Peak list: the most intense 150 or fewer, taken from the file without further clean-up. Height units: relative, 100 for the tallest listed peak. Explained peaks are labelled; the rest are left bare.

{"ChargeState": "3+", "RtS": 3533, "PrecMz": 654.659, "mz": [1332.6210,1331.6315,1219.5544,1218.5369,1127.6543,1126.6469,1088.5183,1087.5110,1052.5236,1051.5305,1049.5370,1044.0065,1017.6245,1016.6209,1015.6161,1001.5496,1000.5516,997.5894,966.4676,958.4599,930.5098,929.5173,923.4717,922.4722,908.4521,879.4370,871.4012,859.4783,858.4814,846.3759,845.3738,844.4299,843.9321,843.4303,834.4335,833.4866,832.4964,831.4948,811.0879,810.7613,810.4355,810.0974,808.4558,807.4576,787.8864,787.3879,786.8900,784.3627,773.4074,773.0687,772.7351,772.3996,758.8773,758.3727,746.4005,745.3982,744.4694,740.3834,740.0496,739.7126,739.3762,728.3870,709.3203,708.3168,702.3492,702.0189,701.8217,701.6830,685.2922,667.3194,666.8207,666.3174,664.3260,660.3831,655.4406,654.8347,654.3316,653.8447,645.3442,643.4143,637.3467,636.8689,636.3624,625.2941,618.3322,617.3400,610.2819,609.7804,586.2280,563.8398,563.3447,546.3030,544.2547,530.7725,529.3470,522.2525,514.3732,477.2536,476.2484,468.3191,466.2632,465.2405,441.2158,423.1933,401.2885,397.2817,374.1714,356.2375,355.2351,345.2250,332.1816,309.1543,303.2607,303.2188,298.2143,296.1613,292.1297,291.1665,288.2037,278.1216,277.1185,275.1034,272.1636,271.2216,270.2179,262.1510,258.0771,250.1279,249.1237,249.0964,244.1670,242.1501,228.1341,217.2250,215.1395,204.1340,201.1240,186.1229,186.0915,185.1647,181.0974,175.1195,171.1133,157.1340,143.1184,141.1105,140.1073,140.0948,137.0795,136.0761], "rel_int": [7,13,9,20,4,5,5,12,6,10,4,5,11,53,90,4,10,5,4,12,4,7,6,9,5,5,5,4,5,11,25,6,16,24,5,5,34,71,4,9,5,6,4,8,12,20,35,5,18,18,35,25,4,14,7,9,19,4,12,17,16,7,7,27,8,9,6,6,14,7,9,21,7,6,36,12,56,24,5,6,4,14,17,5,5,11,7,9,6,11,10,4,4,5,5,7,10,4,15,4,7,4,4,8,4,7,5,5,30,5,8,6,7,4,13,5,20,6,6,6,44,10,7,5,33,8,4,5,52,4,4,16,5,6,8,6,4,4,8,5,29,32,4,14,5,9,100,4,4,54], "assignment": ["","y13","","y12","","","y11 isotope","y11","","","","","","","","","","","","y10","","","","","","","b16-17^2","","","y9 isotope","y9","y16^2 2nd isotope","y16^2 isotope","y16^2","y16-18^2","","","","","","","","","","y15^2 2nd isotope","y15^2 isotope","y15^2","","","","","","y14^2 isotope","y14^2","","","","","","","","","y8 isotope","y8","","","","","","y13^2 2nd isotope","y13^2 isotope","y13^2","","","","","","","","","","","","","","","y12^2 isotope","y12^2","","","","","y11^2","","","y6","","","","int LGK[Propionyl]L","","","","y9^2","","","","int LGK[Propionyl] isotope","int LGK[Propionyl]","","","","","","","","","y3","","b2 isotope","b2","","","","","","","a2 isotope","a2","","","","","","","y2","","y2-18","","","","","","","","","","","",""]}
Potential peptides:
1. FELGK[Propionyl]LMELHGEGSSSGK	0.90
Mods: propionylation on K5; Monoisotopic mass: 1960.9564 Da; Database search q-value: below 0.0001; Taxon: Homo sapiens; Precursor neutral mass: 1960.955 Da; Stretches of unproven order: F1-E2, G11-E12, G13-S15, G17-K18

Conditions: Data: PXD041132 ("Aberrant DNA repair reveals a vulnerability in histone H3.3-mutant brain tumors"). The sample is from Homo sapiens. Proteins were subjected to digestion with trypsin. MS2 spectra: HCD, acquired on Q Exactive HF.